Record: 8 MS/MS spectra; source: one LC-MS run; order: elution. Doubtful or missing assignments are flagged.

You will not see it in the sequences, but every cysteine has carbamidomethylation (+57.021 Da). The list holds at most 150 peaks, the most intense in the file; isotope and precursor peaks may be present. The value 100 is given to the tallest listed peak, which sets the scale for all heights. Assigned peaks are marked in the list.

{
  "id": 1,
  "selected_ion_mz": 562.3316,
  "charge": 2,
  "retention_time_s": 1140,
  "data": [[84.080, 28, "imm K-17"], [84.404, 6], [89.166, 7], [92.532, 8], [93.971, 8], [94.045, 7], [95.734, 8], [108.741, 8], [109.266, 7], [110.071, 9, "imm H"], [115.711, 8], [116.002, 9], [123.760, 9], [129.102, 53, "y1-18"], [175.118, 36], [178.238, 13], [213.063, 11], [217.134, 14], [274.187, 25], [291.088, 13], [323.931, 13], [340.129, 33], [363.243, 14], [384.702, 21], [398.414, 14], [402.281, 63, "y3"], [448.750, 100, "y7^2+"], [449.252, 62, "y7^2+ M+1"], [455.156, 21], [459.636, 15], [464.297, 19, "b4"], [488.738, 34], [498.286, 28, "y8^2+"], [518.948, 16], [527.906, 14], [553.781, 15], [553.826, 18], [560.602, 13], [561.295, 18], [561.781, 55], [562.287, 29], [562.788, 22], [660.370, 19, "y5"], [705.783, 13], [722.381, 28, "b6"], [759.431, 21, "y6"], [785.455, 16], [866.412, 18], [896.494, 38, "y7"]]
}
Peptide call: KVHVE(me)DVRK
Match confidence: 70%
Runners-up: KVHVED(me)VRK, 20%
Positional isomers that this scan does not fully resolve.

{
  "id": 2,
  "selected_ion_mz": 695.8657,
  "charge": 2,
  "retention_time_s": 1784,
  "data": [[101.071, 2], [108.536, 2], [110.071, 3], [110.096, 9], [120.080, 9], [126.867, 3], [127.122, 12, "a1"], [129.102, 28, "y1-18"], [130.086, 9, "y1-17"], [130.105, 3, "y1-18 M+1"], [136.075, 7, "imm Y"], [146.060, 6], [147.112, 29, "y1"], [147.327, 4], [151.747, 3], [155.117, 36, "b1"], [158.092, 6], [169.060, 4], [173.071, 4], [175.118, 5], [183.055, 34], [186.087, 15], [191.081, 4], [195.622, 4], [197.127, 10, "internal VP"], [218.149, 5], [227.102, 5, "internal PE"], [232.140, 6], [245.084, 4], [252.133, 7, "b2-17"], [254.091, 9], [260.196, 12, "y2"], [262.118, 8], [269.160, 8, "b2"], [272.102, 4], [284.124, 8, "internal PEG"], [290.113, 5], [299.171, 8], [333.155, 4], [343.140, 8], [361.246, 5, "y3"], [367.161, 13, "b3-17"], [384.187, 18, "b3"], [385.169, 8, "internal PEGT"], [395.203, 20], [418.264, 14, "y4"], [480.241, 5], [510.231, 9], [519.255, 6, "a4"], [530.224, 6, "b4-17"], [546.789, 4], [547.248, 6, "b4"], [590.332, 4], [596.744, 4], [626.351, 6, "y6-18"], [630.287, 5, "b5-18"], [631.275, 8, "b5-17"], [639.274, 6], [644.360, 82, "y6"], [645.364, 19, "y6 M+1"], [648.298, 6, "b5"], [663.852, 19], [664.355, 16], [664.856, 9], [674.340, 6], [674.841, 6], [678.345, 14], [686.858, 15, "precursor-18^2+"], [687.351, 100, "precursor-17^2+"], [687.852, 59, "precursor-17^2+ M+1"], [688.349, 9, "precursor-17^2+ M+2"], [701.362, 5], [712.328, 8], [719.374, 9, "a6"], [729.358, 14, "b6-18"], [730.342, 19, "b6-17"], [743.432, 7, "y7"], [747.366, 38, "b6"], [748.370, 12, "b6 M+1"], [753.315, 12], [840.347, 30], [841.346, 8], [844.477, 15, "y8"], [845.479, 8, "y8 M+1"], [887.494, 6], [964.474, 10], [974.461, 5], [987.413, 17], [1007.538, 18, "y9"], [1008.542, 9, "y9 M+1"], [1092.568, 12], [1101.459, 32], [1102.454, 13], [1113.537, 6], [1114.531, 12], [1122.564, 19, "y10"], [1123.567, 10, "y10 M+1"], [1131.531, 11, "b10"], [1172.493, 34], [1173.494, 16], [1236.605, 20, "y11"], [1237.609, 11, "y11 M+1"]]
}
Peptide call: (+26)-KNDYTVPEGTIK
Match confidence: 90%

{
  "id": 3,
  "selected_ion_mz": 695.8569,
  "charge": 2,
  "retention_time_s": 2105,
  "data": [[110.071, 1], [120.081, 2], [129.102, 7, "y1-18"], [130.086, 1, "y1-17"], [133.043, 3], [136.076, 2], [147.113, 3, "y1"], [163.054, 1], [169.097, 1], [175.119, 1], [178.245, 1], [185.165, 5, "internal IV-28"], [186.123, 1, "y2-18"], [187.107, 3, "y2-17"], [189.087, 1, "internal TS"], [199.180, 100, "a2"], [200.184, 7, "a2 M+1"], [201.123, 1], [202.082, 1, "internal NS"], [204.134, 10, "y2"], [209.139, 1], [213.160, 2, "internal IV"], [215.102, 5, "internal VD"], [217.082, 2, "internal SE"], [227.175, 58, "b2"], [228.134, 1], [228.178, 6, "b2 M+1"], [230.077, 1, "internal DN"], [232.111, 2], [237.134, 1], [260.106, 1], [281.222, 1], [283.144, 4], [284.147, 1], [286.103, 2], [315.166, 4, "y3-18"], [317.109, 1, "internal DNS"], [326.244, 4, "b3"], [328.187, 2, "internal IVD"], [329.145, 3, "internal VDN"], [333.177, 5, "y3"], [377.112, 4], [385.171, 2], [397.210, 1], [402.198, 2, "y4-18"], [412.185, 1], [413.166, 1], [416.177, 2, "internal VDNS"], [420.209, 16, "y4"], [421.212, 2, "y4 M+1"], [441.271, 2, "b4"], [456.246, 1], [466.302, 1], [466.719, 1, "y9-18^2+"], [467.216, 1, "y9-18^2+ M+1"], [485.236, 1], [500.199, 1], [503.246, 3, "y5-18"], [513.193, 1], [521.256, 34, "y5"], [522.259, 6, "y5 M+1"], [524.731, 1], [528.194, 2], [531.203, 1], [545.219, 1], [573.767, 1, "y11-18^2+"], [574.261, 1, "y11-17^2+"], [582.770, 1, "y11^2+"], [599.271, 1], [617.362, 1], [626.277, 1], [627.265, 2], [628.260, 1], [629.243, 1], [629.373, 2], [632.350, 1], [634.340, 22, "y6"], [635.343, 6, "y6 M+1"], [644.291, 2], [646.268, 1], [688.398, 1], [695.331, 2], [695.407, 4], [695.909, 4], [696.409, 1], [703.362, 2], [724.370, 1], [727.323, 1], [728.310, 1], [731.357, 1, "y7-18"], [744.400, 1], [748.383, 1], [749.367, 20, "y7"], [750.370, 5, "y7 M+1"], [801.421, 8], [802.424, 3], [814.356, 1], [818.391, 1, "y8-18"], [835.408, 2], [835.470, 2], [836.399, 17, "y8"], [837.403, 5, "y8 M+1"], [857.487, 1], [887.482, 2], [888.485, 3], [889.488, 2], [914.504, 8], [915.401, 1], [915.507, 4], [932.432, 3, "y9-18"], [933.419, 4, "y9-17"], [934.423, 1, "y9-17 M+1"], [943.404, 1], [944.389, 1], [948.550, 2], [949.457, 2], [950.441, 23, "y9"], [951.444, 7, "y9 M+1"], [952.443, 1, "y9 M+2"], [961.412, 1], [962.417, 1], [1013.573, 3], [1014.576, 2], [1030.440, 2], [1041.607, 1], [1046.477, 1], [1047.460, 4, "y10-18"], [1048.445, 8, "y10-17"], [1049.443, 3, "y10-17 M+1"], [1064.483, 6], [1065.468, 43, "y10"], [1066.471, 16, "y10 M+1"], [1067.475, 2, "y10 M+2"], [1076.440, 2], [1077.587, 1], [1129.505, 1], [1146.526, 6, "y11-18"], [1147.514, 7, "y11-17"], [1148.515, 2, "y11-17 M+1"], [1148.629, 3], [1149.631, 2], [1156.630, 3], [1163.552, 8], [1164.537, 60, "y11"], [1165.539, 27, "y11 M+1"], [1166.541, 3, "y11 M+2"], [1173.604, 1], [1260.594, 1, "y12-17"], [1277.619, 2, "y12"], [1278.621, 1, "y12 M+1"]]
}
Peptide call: LIVDNSN(deam)ITSEGK
Match confidence: 98%

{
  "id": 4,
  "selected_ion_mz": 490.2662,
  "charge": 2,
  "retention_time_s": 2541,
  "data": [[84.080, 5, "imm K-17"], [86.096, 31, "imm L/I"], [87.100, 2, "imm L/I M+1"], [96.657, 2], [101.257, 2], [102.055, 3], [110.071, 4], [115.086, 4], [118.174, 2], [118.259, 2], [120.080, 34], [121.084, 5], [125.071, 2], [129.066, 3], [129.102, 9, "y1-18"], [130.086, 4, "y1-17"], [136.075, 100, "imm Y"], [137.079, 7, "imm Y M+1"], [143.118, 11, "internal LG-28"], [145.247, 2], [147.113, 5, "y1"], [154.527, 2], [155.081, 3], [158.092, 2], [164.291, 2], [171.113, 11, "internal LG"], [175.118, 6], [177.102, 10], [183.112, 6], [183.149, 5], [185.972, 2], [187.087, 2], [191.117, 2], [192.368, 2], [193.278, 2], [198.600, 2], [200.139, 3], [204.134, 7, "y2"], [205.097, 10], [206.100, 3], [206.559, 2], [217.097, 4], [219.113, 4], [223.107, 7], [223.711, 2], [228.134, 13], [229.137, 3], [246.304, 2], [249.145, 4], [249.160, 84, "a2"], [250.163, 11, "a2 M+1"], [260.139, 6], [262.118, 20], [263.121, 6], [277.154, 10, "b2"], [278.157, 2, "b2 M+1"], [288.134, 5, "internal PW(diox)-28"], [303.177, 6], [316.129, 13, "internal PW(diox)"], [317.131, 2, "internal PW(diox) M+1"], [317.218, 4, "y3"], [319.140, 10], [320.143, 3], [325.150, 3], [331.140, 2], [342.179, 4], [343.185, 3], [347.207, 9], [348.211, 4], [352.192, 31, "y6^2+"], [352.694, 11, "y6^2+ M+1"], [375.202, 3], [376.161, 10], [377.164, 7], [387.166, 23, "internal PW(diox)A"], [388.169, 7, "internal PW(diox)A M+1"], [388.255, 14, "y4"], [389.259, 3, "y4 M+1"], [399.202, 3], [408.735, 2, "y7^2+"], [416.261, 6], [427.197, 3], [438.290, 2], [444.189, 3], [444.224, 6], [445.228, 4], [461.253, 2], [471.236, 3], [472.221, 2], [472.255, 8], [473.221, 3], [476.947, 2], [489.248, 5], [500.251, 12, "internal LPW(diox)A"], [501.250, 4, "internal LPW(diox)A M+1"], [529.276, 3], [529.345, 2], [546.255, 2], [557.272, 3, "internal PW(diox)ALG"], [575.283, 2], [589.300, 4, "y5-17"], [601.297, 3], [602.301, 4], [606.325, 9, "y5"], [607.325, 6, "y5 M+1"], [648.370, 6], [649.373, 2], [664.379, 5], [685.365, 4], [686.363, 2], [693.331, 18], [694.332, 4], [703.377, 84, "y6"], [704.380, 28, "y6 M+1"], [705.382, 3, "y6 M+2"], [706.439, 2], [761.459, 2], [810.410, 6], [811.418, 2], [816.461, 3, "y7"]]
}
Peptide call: YLPW(diox)ALGK
Match confidence: 90%

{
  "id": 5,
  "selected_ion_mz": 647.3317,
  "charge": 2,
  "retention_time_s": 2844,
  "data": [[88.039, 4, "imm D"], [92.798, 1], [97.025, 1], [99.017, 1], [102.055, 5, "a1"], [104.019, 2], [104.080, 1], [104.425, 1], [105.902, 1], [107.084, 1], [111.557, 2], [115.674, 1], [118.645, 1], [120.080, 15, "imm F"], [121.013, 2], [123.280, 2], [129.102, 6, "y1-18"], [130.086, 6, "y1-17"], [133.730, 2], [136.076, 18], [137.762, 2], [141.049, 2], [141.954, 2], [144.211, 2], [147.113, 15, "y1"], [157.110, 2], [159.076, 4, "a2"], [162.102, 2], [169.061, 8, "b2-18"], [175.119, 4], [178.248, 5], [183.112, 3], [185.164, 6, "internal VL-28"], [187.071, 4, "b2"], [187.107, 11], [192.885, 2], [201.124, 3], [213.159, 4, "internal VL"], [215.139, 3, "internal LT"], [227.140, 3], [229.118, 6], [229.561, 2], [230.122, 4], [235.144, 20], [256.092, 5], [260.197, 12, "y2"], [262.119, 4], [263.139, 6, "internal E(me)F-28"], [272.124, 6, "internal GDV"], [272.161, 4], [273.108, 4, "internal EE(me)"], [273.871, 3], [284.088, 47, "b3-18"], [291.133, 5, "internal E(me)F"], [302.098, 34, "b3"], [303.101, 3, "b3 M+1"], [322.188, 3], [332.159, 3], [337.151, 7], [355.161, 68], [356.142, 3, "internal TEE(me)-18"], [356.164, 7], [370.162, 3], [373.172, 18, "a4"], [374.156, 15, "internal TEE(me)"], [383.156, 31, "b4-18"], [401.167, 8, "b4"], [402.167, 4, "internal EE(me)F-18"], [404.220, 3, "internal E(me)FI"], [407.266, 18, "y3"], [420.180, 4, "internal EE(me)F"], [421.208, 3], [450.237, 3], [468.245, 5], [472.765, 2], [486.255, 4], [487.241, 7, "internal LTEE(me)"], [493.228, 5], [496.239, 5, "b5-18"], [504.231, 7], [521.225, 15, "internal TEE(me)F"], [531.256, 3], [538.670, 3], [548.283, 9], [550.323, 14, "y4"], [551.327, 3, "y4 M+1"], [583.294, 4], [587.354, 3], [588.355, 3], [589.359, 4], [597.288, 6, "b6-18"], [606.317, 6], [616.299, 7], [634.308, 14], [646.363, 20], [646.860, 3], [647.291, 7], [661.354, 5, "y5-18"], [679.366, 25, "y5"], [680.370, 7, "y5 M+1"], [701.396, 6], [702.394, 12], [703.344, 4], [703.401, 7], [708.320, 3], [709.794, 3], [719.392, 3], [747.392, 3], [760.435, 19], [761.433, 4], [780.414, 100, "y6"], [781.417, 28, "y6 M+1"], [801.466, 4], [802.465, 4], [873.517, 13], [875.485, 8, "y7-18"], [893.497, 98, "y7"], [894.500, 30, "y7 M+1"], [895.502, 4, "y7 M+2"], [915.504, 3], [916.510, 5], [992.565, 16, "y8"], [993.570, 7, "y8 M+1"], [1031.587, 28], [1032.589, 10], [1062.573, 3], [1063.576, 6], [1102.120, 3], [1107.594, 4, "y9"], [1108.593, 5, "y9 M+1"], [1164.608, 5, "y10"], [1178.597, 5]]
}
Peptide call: EGDVLTEE(me)FIK
Match confidence: 90%

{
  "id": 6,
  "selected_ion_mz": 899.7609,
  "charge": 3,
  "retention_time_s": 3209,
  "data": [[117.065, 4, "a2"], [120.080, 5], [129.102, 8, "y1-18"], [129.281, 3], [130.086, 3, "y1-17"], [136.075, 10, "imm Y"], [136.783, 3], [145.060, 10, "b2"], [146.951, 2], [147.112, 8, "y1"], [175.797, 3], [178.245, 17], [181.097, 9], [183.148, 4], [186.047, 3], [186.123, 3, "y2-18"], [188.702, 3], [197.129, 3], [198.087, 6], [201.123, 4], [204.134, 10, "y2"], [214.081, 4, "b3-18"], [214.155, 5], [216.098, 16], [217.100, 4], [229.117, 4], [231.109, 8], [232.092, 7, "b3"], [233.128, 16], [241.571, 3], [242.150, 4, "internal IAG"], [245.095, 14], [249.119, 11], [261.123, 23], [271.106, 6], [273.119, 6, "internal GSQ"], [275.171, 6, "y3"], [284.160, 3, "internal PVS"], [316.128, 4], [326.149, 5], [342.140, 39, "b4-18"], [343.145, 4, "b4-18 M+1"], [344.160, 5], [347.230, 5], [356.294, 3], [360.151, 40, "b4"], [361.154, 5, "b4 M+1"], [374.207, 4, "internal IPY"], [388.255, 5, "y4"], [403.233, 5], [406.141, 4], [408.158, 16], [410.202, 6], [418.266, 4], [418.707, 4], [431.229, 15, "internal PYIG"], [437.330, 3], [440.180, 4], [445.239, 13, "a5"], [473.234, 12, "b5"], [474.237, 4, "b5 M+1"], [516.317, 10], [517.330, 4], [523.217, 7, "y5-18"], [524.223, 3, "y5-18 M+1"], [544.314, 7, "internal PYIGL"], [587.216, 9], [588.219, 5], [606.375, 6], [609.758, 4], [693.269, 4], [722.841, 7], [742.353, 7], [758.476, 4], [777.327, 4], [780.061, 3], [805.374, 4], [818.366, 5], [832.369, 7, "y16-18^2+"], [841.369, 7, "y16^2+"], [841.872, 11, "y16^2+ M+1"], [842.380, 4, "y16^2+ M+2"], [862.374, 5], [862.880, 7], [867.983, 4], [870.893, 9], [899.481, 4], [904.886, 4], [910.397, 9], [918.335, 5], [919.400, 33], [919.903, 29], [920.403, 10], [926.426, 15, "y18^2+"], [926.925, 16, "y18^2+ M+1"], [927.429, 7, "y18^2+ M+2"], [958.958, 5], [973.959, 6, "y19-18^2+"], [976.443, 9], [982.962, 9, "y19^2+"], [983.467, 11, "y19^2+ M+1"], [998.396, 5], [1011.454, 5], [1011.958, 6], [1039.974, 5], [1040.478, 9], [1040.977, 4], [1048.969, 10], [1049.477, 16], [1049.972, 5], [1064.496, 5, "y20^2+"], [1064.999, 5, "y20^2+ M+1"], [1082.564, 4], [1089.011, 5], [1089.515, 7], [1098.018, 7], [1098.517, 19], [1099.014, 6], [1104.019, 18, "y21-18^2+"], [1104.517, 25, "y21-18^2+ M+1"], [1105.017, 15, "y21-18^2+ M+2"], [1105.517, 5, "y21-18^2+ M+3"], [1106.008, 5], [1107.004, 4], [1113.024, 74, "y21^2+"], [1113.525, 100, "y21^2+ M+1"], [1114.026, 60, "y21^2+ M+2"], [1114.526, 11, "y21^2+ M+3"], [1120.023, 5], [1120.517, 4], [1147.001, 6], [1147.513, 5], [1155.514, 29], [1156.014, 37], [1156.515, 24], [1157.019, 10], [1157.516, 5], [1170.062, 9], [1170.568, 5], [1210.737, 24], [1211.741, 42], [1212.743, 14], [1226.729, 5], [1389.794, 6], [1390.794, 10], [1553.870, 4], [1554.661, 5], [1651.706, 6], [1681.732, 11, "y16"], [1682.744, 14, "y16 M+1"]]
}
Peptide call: SGSQIPYIGLPVSSSAYQAYSDIAGK and a calcium ion in place of two protons (+37.947 Da), position not fixed by the fragments
Match confidence: 45%
Runners-up: SGSQIPYLGLPVSSSAYQAYSDIAGK plus a calcium ion in place of two protons (+37.947 Da), site not determined, 45%
The I/L forms fit the peaks equally well.

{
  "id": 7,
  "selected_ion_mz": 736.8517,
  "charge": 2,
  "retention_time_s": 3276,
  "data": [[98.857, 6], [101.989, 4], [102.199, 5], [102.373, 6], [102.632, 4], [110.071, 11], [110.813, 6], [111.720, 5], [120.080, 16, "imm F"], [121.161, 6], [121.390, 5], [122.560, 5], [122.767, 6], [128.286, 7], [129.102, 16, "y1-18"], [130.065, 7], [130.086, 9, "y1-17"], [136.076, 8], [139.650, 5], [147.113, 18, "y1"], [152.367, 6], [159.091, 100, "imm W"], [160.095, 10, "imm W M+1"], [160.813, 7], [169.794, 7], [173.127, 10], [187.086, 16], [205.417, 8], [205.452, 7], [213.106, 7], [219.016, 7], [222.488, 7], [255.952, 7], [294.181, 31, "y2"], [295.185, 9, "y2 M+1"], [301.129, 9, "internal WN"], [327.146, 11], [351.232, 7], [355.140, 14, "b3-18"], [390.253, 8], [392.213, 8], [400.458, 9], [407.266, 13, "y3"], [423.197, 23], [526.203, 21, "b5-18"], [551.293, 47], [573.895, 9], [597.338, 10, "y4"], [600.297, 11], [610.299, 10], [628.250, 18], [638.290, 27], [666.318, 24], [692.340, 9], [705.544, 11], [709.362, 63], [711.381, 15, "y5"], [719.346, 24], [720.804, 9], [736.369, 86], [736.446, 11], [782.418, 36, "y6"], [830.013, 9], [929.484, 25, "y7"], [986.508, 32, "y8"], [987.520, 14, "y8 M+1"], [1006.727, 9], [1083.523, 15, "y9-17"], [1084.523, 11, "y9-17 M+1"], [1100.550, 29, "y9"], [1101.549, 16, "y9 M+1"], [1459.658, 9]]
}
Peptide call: EGWNGFANW(kyn)LFK
Match confidence: 90%

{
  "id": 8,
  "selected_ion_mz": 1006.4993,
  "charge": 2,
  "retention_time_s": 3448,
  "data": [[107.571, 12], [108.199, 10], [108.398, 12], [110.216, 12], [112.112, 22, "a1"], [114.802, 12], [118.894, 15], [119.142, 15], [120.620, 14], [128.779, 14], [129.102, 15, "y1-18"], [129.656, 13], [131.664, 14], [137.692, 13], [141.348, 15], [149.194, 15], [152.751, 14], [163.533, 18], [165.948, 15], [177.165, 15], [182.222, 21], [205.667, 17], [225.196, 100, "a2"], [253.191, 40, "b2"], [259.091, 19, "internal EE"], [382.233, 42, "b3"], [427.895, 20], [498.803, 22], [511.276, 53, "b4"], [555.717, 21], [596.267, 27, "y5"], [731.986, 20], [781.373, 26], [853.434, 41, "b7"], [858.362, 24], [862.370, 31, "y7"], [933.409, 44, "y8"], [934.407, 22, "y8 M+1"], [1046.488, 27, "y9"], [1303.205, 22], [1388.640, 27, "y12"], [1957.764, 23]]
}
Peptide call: (+26)-LIEELNDLLAEHGNDYK
Match confidence: 90%

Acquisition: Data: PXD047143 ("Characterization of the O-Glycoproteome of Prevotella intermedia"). Species: Prevotella intermedia ATCC 25611 = DSM 20706. Sample details: strain: ATCC 25611. Protein cleavage by trypsin. Instrument of acquisition: Orbitrap Fusion Lumos.